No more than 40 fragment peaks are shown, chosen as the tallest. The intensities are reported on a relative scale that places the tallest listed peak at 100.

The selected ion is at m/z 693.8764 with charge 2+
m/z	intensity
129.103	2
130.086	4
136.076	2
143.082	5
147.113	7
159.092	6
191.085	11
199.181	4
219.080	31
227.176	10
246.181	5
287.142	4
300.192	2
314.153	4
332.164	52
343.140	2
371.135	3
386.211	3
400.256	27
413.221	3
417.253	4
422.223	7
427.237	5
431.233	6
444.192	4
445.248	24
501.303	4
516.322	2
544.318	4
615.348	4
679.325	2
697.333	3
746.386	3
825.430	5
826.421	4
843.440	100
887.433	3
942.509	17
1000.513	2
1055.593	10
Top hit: SMILVPMNTPGVK, probability 99%
Modified residues: none
Molecular formula: C61H107N15O17S2
Monoisotopic mass: 1385.7411 Da
Precursor error: -2.0 ppm
Bonds covered: 10 of 12
Neutral mass: 1385.738 Da
Explained peaks:
129.103,y1-18
130.086,y1-17
147.113,y1
191.085,a2
199.181,int. IL-28
219.080,b2
227.176,int. IL
246.181,y2
314.153,b3-18
332.164,b3
400.256,y4
413.221,y8-18^2
417.253,a4
422.223,y8^2
427.237,b4-18
444.192,int. PMNT
445.248,b4
501.303,y5
516.322,a5
544.318,b5
615.348,y6
746.386,y7
825.430,y8-18
843.440,y8
942.509,y9
1055.593,y10

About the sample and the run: The sample under study is from Homo sapiens. Fragmentation | HCD.